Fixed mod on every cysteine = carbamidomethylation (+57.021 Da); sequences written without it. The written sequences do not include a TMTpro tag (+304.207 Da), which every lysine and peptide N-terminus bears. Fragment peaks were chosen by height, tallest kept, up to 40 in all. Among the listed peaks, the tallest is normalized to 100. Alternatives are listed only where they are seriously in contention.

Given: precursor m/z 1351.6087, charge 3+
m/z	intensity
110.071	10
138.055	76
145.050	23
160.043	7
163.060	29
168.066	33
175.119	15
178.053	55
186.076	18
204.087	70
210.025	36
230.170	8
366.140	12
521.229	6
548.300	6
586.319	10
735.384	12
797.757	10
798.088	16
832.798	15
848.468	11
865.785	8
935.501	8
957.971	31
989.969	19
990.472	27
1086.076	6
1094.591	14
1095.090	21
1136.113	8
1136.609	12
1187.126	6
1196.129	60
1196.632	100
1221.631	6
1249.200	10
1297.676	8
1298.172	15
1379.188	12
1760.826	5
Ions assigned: 175.119 is y1 +R, 735.384 is b4, 848.468 is b5 +I, 935.501 is b6 +S, 586.319 is b8 2+ +HV, 138.055 is oxonium HexNAc fragment, 168.066 is oxonium HexNAc-2H2O, 186.076 is oxonium HexNAc-H2O, 204.087 is oxonium HexNAc, 366.140 is oxonium HexHexNAc, 797.757 is Y1 3+, 1094.591 is Y0 2+, 1196.129 is Y1 2+, 1297.676 is Y2 2+, 110.071 is imm. H, 798.088 is Y1 3+ isotope, 1095.090 is Y0 2+ isotope, 1196.632 is Y1 2+ isotope, 1298.172 is Y2 2+ isotope
Best hit: EATEISHVLLCN[+1864.6342]ITQR
Probability correct: 90%
Modifications: an N-glycan of composition HexNAc2Hex9 on N12 | Formula: C157[13C]7H275N27[15N]2O85S | Calculated mass: 4051.7984 Da | Precursor mass error: +1.4 ppm | Bond coverage: 5 of 15 | Organism: Mus musculus | Neutral mass: 4051.804 Da

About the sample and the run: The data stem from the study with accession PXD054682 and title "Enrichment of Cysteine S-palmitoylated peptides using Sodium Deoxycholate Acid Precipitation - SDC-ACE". Species listed for the study: Acyrthosiphon pisum and Mus musculus. Digest: trypsin. Precursors were fragmented using HCD.